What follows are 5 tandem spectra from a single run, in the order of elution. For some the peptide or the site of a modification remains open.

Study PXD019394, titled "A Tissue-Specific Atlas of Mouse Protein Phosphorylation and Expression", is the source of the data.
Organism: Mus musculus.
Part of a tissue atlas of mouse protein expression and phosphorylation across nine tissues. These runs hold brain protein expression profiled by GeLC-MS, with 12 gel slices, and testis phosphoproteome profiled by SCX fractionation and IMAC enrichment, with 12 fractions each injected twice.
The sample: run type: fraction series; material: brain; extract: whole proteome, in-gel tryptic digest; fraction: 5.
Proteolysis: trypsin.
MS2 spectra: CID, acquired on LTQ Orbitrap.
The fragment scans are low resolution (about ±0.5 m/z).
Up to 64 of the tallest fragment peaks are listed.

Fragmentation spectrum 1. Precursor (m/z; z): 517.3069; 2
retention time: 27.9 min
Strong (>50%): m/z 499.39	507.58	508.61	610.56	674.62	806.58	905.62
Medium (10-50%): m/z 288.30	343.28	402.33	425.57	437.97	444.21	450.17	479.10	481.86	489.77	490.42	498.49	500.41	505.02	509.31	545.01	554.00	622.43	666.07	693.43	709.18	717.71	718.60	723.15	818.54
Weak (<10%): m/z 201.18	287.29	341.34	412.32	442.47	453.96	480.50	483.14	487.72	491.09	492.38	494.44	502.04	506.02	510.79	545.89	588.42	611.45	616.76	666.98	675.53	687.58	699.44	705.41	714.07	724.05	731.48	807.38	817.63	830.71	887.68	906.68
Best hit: KVIASMTVGK
Estimated confidence: fair
Other candidates: KVIAAM[+15.9949]TVGK, speculative
Observed mass: 1032.599 Da
Peak labels for the leading candidate: 341.34 b3 | 412.32 b4 | 499.39 b5 | 500.41 b5 isotope | 508.61 p-H2O++ | 622.43 y6 | 693.43 y7 | 731.48 b7 | 806.58 y8 | 830.71 b8 | 905.62 y9 | 906.68 y9 isotope

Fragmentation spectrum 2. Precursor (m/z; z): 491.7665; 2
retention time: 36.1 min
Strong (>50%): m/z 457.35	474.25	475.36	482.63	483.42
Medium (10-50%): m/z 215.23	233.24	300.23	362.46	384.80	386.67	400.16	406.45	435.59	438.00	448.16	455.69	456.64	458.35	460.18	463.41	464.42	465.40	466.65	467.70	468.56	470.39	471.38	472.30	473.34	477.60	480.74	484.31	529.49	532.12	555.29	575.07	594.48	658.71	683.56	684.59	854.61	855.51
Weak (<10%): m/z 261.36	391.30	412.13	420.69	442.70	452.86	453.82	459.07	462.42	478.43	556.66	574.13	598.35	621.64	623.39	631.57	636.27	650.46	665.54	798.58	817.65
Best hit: unassigned
Observed mass: 981.518 Da

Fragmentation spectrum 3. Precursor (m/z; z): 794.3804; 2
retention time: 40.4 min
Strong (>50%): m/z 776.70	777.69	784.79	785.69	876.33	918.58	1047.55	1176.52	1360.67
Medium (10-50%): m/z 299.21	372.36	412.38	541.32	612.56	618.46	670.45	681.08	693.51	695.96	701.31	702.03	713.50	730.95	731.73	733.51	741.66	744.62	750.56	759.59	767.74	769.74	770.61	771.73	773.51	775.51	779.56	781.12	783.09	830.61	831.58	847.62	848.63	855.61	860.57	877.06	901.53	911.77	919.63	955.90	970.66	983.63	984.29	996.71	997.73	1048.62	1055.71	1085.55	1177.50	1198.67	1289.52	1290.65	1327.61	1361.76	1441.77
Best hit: no confident match
Observed mass: 1586.746 Da

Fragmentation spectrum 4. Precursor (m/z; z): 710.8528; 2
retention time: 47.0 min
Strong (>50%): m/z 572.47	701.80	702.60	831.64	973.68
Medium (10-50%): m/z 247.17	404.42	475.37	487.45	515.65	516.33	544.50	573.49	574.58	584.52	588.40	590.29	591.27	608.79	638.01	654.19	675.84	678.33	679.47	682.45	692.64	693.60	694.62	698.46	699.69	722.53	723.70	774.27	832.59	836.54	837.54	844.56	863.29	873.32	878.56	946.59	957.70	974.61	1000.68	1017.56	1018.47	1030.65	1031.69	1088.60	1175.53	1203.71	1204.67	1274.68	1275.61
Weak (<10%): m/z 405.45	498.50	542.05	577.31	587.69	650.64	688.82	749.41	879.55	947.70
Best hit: FGNEEQQLAWAK
Estimated confidence: fair
Observed mass: 1419.691 Da
Peak labels: 404.42 y3 | 405.45 y3 isotope | 475.37 y4 | 487.45 y8++ | 577.31 b5 | 588.40 y5 | 701.80 p-H2O++ | 844.56 y7 | 946.59 b8 | 973.68 y8 | 974.61 y8 isotope | 1017.56 b9 | 1018.47 b9 isotope | 1203.71 b10 | 1204.67 b10 isotope | 1274.68 b11 | 1275.61 b11 isotope

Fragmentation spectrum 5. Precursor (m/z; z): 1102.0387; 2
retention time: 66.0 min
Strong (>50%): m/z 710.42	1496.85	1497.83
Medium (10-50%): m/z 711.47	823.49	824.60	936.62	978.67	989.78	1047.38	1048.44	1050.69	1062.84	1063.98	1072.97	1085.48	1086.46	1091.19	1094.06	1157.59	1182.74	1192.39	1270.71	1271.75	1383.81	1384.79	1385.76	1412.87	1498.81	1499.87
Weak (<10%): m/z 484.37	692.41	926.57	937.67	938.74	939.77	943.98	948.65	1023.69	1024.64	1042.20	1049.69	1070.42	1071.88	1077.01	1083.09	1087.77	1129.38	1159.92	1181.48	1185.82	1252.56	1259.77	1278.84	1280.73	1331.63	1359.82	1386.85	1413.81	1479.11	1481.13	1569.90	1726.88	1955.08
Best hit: unknown
Observed mass: 2202.063 Da